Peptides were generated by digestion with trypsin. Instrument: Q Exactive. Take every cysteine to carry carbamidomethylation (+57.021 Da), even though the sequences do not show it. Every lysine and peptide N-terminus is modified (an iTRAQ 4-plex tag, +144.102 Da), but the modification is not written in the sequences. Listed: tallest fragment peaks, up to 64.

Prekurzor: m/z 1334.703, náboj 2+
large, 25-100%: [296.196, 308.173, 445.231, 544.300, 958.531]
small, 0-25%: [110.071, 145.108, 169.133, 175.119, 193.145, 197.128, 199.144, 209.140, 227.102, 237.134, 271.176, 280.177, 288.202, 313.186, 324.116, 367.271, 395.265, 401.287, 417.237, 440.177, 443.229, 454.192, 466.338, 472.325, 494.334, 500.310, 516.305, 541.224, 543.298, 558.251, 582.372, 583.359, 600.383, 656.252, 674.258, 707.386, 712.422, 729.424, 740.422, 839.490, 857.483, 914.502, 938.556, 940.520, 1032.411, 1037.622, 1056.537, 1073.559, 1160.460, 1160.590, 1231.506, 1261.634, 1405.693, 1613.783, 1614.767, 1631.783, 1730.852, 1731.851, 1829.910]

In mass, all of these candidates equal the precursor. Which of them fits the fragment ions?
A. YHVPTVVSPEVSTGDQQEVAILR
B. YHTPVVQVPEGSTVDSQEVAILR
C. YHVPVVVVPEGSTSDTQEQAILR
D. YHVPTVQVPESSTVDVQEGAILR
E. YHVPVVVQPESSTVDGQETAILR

C: YHVPVVVVPEGSTSDTQEQAILR.

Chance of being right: 99%
Ion assignments: 110.071: immonium H, 145.108: intact tag, 169.133: int VP-CO, 175.119: y1+, 197.128: int VP, 199.144: int VV, 209.140: int HV-CO, 227.102: int PE, 237.134: int HV, 271.176: y2-NH3+, 280.177: a1+, 288.202: y2+, 296.196: int VPV, 308.173: b1+, 313.186: int QAI, 395.265: int VPVV, 401.287: y3+, 417.237: a2+, 445.231: b2+, 472.325: y4+, 494.334: int PVVVV, 516.305: a3+, 544.300: b3+, 583.359: y5-NH3+, 600.383: y5+, 712.422: a5+, 729.424: y6+, 740.422: b5+, 839.490: b6+, 857.483: y7+, 938.556: b7+, 940.520: y8-H2O+, 958.531: y8+, 1037.622: b8+, 1056.537: y9-NH3+, 1073.559: y9+, 1160.590: y10+, 1261.634: y11+, 1405.693: y13+, 1613.783: y15-H2O+, 1614.767: y15-NH3+, 1631.783: y15+, 1730.852: y16+, 1731.851: y16+ isotope, 1829.910: y17+